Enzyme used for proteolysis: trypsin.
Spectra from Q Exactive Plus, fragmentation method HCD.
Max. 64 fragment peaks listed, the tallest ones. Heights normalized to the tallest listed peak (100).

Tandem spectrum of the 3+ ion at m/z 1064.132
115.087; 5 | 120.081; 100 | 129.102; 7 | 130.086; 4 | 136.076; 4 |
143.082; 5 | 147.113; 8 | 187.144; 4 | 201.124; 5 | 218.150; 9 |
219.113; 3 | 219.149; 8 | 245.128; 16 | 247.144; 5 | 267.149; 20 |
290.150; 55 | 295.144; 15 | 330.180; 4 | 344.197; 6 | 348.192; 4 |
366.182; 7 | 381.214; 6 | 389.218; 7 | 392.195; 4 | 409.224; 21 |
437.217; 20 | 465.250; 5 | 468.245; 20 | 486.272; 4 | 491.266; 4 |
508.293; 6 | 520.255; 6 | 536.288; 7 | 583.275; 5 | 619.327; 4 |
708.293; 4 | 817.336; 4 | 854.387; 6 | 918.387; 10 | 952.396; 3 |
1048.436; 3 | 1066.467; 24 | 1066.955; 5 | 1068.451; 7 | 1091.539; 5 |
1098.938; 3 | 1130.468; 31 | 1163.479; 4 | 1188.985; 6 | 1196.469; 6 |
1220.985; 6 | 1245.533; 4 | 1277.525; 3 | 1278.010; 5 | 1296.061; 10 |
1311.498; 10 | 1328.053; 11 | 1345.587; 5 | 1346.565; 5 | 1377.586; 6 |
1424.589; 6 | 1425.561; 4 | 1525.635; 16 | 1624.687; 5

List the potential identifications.
AAFFVTLDETEEGYRSEDPDTSM[Oxidation]DSYAK
Probability: 99%

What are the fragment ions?
- y(1), 147.113
- y(2), 218.150
- y(3), 381.214
- y(4), 468.245
- y(5), 583.275
- y(7), 817.336
- y(8), 918.387
- y(10), 1130.468
- y(19)^2+, 1098.938
- y(20)^2+, 1163.479
- y(21)^2+, 1220.985
- y(22)^2+, 1277.525
- y(23)^2+, 1328.053
- y(24)^2+, 1377.586
- b(2), 143.082
- b(3), 290.150
- b(4), 437.217
- b(5), 536.288
- y(1)-H2O, 129.102
- y(1)-NH3, 130.086
- y(2)-NH3, 201.124
- y(8)-CH4SO, 854.387
- y(10)-CH4SO, 1066.467
- y(19)-CH4SO^2+, 1066.955
- y(21)-CH4SO^2+, 1188.985
- y(22)-CH4SO^2+, 1245.533
- y(24)-CH4SO^2+, 1345.587
- b(6)-H2O, 619.327
- a(2), 115.087
- a(4), 409.224
- a(5), 508.293
- internal AF, 219.113
- internal FV-CO, 219.149
- internal FV, 247.144
- internal FF-CO, 267.149
- internal FF, 295.144
- internal FVT-H2O, 330.180
- internal FVT, 348.192
- internal AFF, 366.182
- internal AFFV, 465.250
- Imm-F, 120.081
- Imm-Y, 136.076

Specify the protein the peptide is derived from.
Carnitine O-palmitoyltransferase 1, liver isoform (CPT1A, P50416), residues 414 to 441.

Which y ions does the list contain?
y1, y2, y3, y4, y5, y7, y8, y10, y19, y20, y21, y22, y23 and y24.

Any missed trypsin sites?
n = 1; after R15.